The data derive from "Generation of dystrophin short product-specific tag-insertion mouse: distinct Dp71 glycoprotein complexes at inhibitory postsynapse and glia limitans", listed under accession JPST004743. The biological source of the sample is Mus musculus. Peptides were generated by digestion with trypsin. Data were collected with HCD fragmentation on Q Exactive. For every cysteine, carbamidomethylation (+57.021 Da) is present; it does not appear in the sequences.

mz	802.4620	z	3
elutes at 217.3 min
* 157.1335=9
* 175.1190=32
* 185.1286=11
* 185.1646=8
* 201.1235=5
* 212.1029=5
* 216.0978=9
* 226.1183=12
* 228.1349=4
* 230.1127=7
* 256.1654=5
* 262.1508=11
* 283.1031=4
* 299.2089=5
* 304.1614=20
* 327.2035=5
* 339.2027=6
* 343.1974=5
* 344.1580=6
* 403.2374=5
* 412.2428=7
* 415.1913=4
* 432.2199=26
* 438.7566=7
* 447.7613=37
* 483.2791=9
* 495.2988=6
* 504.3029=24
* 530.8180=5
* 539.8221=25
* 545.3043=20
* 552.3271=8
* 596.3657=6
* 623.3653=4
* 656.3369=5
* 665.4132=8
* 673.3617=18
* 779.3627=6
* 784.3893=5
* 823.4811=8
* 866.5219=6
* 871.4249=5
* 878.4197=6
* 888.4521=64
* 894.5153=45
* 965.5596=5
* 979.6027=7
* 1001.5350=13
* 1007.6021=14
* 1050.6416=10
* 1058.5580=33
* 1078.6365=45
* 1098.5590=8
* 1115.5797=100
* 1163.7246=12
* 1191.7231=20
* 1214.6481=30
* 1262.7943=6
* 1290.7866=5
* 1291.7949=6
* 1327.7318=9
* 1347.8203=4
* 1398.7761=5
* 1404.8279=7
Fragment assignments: y1 +R at 175.12; y2 +E at 304.16; y3 +Q at 432.22; y4 +L at 545.30; y5 +Q at 673.36; y7 +SQ at 888.45; y8 +I at 1001.54; y9 +G at 1058.56; y10 +G at 1115.58; y11 +V at 1214.65; y12 +L at 1327.73; y13 +A at 1398.78; b5 at 552.33; b6 +L at 665.41; b8 +SA at 823.48; b8(2+) at 412.24; b9 +A at 894.52; b9(2+) at 447.76; b10 +I at 1007.60; b10(2+) at 504.30; b11 +A at 1078.64; b11(2+) at 539.82; b12 +L at 1191.72; b12(2+) at 596.37; b13 +V at 1290.79; b14 +G at 1347.82; b15 +G at 1404.83; y3-NH3 at 415.19; y5-NH3 at 656.34; y6-NH3 at 784.39; y7-NH3 at 871.42; y10-NH3 at 1098.56; b8-H2O(2+) at 403.24; b9-H2O(2+) at 438.76; b10-H2O(2+) at 495.30; b11-H2O(2+) at 530.82; a9 at 866.52; a10 at 979.60; a11 at 1050.64; a12 at 1163.72; a13 at 1262.79; internal AI-CO at 157.13; internal AI at 185.13; internal LS at 201.12; internal SAA-H2O at 212.10; internal SQ at 216.10; internal PQ at 226.12; internal GGI at 228.13; internal SAA at 230.11; internal AAI at 256.17; internal AAIA at 327.20; internal LPQ at 339.20; internal LSAA at 343.20; internal SQQ at 344.16; b13 M+1 at 1291.79
Proposed sequence: GRLPQLSAAIALVGGISQQLQER
Confidence: 99%
Alternative assignments: -
Elemental formula: C104H181N33O32 | Error: +3.8 ppm | Bond coverage: 16 of 22 | Protein match: Tripartite motif-containing protein 3 (Trim3, Q9R1R2) | Order taken from the database: G1-Q5, S7-A8, S17-Q18